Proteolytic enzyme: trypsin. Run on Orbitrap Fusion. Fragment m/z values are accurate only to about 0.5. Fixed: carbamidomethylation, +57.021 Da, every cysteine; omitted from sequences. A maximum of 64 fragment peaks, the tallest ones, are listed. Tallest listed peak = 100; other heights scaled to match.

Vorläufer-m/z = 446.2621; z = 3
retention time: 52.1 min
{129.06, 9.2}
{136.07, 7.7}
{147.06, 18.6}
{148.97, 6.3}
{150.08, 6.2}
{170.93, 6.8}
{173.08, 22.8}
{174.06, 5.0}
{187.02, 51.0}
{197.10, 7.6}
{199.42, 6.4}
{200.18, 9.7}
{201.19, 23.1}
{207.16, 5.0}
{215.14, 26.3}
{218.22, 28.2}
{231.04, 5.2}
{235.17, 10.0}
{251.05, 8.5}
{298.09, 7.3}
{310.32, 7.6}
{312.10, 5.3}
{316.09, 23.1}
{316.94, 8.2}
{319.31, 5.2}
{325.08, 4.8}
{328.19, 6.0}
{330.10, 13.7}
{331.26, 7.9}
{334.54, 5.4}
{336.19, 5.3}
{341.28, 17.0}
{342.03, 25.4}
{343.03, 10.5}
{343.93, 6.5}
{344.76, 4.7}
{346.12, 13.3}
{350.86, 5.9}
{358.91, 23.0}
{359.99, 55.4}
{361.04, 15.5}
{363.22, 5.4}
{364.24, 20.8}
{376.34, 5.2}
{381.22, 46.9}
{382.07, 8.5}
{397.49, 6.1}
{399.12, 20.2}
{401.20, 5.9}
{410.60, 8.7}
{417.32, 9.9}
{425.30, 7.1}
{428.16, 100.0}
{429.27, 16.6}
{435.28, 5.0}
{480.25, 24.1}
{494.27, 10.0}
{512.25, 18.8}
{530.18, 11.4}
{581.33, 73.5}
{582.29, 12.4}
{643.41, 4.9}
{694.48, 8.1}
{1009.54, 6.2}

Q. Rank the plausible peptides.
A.
* TILSDLITVYAK (0.99)

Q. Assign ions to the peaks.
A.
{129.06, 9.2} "y1-18"
{136.07, 7.7} "Y immonium"
{147.06, 18.6} "y1"
{148.97, 6.3} "?"
{150.08, 6.2} "?"
{170.93, 6.8} "?"
{173.08, 22.8} "?"
{174.06, 5.0} "?"
{187.02, 51.0} "a2"
{197.10, 7.6} "b2-18"
{199.42, 6.4} "?"
{200.18, 9.7} "y2-18"
{201.19, 23.1} "y2-17"
{207.16, 5.0} "?"
{215.14, 26.3} "b2"
{218.22, 28.2} "y2"
{231.04, 5.2} "?"
{235.17, 10.0} "?"
{251.05, 8.5} "?"
{298.09, 7.3} "?"
{310.32, 7.6} "?"
{312.10, 5.3} "?"
{316.09, 23.1} "?"
{316.94, 8.2} "?"
{319.31, 5.2} "?"
{325.08, 4.8} "?"
{328.19, 6.0} "b3"
{330.10, 13.7} "?"
{331.26, 7.9} "?"
{334.54, 5.4} "?"
{336.19, 5.3} "?"
{341.28, 17.0} "?"
{342.03, 25.4} "?"
{343.03, 10.5} "?"
{343.93, 6.5} "?"
{344.76, 4.7} "?"
{346.12, 13.3} "?"
{350.86, 5.9} "?"
{358.91, 23.0} "?"
{359.99, 55.4} "?"
{361.04, 15.5} "?"
{363.22, 5.4} "y3-18"
{364.24, 20.8} "y3-17"
{376.34, 5.2} "?"
{381.22, 46.9} "y3"
{382.07, 8.5} "y3 isotope"
{397.49, 6.1} "?"
{399.12, 20.2} "?"
{401.20, 5.9} "?"
{410.60, 8.7} "?"
{417.32, 9.9} "?"
{425.30, 7.1} "?"
{428.16, 100.0} "?"
{429.27, 16.6} "?"
{435.28, 5.0} "?"
{480.25, 24.1} "y4"
{494.27, 10.0} "?"
{512.25, 18.8} "b5-18"
{530.18, 11.4} "b5"
{581.33, 73.5} "y5"
{582.29, 12.4} "y5 isotope"
{643.41, 4.9} "b6"
{694.48, 8.1} "y6"
{1009.54, 6.2} "y9"